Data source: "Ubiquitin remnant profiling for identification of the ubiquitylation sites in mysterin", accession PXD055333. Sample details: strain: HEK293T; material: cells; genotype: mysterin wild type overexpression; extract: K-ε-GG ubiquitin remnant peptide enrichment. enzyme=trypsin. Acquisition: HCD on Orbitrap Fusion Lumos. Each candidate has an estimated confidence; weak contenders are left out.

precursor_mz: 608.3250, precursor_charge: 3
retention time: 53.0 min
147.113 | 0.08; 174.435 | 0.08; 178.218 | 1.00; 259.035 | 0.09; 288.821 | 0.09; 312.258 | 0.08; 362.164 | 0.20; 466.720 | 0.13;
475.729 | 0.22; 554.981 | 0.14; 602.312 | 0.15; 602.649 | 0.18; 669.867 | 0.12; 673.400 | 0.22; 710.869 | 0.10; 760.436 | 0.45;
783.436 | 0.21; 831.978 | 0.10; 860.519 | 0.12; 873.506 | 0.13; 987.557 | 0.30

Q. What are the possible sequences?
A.
#1 C[Carbamidomethyl]PNLTHLNLSGNK[GG]IK | 95%

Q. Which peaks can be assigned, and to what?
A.
147.113,y1
673.400,y5
760.436,y6
873.506,y7
987.557,y8
669.867,y11(2+)
783.436,y13(2+)
831.978,y14(2+)
554.981,y14(3+)
362.164,b6(2+)
475.729,b8(2+)
466.720,b8-H2O(2+)
602.312,p-H2O(3+)
602.649,p-NH3(3+)